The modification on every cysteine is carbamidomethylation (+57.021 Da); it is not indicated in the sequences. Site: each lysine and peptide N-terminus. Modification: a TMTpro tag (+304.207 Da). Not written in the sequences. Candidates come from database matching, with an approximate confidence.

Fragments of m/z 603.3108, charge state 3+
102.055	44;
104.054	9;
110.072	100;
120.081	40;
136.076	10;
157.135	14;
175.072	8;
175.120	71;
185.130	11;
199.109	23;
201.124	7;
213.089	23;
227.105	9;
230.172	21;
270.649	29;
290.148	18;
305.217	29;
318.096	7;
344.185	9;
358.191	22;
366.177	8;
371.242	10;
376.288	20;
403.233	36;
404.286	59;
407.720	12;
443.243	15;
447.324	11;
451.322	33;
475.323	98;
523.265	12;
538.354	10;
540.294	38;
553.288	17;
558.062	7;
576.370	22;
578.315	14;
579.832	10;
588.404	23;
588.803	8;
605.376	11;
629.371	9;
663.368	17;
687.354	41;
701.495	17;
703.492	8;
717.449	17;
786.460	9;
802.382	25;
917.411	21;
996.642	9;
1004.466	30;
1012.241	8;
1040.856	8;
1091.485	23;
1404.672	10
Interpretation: VAELSSDDFHLDR [95%]
PTMs: only the fixed ones; Molecular formula: C72[13C]7H123N19[15N]2O27; Explained intensity: 64%; Bond coverage: 10 of 12; Source protein: Golgi apparatus protein 1 (Glg1, Q61543); Observed mass: 1806.911 Da; Stretches of unproven order: E3-L4
Annotation:
110.072  imm H
475.323  b2
175.120  y1
404.286  b1
102.055  imm E
687.354  y5
120.081  imm F
540.294  y4
403.233  y3
305.217  whole tag
270.649  y4^2
802.382  y6
1091.485  y9
576.370  a3
917.411  y7
376.288  a1
290.148  y2
717.449  b4
523.265  y4-NH3
447.324  a2
344.185  y5^2
175.072  int(SS)
366.177  int(HLD)
318.096  int(SDD)
201.124  int(LS)

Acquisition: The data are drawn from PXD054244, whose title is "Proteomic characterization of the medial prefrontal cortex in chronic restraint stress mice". Sample from Mus musculus. The sample: material: medial prefrontal cortex. For digestion, trypsin was used. These spectra were measured on Orbitrap Fusion Lumos.